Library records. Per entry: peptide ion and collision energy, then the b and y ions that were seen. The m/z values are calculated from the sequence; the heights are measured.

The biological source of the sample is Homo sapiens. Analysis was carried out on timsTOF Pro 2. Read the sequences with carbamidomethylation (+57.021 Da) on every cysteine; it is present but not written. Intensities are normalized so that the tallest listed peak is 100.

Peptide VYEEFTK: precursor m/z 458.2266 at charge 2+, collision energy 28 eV
248.160; 49% "y2"
263.139; 22% "b2"
395.229; 100% "y3"
521.224; 64% "b4"
524.271; 11% "y4"
653.314; 68% "y5"
816.377; 52% "y6"

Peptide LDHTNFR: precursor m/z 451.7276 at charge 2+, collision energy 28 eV
229.118; 53% "b2"
322.187; 45% "y2"
366.177; 49% "b3"
436.230; 18% "y3"
467.225; 40% "b4"
537.278; 61% "y4"
581.268; 41% "b5"
674.337; 55% "y5"
789.364; 100% "y6"

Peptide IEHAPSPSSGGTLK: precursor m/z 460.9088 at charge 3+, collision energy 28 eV
361.245; 22% "y3"
380.193; 100% "b3"
451.230; 43% "b4"
475.287; 21% "y5"
562.320; 36% "y6"
634.318; 35% "y13^2+"
635.315; 36% "b6"
649.352; 73% "y7"
732.367; 9% "b7"
746.404; 28% "y8"

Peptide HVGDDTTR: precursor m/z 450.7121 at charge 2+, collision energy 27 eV
237.135; 38% "b2"
276.167; 46% "y2"
377.214; 46% "y3"
492.241; 54% "y4"
524.210; 43% "b5"
607.268; 25% "y5"
664.290; 100% "y6"
726.305; 11% "b7"
763.358; 49% "y7"

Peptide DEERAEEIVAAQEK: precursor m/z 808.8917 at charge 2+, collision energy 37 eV
404.214; 47% "y3"
475.251; 100% "y4"
546.288; 20% "y5"
972.427; 39% "b8"
1071.495; 22% "b9"
1142.532; 39% "b10"
1213.570; 24% "b11"

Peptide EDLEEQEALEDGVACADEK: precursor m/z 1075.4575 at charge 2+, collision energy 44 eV
245.077; 55% "b2"
358.161; 38% "b3"
391.182; 80% "y3"
462.219; 41% "y4"
487.203; 30% "b4"
616.246; 36% "b5"
622.250; 54% "y5"
693.287; 55% "y6"
744.305; 100% "b6"
792.356; 80% "y7"
849.377; 14% "y8"
873.347; 80% "b7"
944.384; 35% "b8"
964.404; 51% "y9"
1057.468; 17% "b9"
1093.447; 64% "y10"
1186.511; 16% "b10"
1206.531; 30% "y11"